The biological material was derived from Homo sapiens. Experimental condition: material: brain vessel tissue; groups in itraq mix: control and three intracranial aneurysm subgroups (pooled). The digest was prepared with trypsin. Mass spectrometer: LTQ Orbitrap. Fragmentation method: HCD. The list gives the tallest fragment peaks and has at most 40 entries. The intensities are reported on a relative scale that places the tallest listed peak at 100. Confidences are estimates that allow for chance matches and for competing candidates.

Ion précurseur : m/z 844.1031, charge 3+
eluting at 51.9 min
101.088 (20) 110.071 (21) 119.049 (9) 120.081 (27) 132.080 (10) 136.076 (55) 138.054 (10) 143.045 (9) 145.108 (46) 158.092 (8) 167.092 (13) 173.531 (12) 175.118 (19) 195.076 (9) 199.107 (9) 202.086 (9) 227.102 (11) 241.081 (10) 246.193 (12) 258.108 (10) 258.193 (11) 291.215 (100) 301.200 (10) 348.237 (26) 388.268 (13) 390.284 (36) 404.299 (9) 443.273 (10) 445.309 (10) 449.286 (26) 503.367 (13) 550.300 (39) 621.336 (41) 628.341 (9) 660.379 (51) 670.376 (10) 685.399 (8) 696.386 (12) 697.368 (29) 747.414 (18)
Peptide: [iTRAQ4plex]-IYEFPETDDEEENK[iTRAQ4plex]LVK[iTRAQ4plex], almost certain
PTMs: an iTRAQ 4-plex tag on the N-terminus, an iTRAQ 4-plex tag on K14 and an iTRAQ 4-plex tag on K17 | Chemical formula: C105[13C]9H176N23[15N]3O38 | Calculated mass: 2529.2852 Da | Error: +0.9 ppm | Share of listed intensity explained: 49% | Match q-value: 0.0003 | Source protein: Septin-7 (SEPTIN7, Q16181) | Residues: 222-238 | Stretches of unproven order: Y2-E3, P5-D8, D9-E12, N13-K14
Assigned peaks: F immonium at 120.081, Y immonium at 136.076, tag ion at 145.108, internal PE-CO at 199.107, internal PE at 227.102, b_1 at 258.193, y_1 at 291.215, y_2 at 390.284, y_5²⁺ at 445.309, y_3 at 503.367, b_3 at 550.300, y_9²⁺ at 696.386, b_4 at 697.368